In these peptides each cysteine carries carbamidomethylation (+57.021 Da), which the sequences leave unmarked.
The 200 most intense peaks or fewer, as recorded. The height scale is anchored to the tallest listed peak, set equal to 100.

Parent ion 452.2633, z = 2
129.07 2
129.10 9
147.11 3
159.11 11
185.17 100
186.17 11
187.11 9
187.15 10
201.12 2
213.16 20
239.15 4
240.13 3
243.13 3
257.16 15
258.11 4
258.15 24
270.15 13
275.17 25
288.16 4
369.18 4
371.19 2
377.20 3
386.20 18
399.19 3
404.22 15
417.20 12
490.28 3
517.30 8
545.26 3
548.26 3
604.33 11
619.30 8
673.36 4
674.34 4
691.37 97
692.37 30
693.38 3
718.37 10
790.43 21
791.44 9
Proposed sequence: IVSSIEQK
Conf.: firm
Calculated monoisotopic mass: 902.5073 Da
Mass error: +5.3 ppm
Share of listed intensity explained: 90%
Backbone bonds with an ion: 7 of 7
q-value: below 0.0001
Neutral mass: 902.512 Da
Stretches of unproven order: none
Peaks accounted for: y1 = 147.11 | y2 = 275.17 | y3 = 404.22 | y4 = 517.30 | y5 = 604.33 | y6 = 691.37 | y7 = 790.43 | b2 = 213.16 | y1-H2O = 129.10 | y2-H2O = 257.16 | y2-NH3 = 258.15 | y3-H2O = 386.20 | y6-H2O = 673.36 | y6-NH3 = 674.34 | a2 = 185.17 | int. VS-CO = 159.11 | int. VS = 187.11 | int. SI = 201.12 | int. IE = 243.13 | int. EQ = 258.11 | int. SSI-H2O = 270.15 | int. SSI = 288.16 | int. IEQ = 371.19 | int. SSIE = 417.20 | a2 M+1 = 186.17 | y6 M+1 = 692.37 | y6 M+2 = 693.38 | y7 M+1 = 791.44

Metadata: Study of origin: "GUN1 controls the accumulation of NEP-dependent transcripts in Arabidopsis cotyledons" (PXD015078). The sample is from Arabidopsis thaliana. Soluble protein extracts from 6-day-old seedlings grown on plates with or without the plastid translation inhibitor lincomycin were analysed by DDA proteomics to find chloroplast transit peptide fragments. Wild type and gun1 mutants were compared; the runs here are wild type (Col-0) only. The sample: strain: Col-0; genotype: wild type; material: seedlings (cotyledons); treatment: lincomycin; time: 6 days after sowing; extract: soluble protein fraction. The proteins had been digested by trypsin. Instrument for these spectra: Q Exactive.